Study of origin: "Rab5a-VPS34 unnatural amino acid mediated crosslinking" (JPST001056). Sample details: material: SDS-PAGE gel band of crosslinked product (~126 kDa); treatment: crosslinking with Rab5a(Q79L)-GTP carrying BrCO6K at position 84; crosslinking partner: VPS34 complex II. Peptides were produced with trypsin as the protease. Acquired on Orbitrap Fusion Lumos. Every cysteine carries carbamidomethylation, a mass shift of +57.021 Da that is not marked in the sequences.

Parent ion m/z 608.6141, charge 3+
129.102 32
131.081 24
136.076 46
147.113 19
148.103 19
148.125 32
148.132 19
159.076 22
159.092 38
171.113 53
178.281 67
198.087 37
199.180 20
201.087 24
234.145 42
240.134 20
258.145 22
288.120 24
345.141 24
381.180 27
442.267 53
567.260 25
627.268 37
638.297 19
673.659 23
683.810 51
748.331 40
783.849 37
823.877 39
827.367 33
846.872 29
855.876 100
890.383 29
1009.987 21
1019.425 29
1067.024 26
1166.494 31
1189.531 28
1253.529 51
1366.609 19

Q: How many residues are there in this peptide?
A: 16 residues in total.

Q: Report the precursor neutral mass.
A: It is 1822.820 Da, since (m/z − 1.00728) × 3 gives that value.

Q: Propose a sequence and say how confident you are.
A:
  IGSAELSFEHDAWM(ox)SK (0.99)

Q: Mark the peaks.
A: 147.113 (y1), 234.145 (y2), 381.180 (y3), 567.260 (y4), 638.297 (y5), 890.383 (y7), 1019.425 (y8), 1166.494 (y9), 1253.529 (y10), 627.268 (y10++), 1366.609 (y11), 683.810 (y11++), 748.331 (y12++), 783.849 (y13++), 827.367 (y14++), 855.876 (y15++), 171.113 (b2), 258.145 (b3), 129.102 (y1-H2O), 1189.531 (y10-CH4SO), 823.877 (y15-CH4SO++), 846.872 (y15-H2O++), 240.134 (b3-H2O), 131.081 (internal SA-CO), 159.076 (internal SA), 201.087 (internal AE), 288.120 (internal SAE), 345.141 (internal GSAE), 159.092 (immonium W)

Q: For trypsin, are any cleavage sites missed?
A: The peptide contains none.

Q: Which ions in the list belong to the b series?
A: b2 and b3.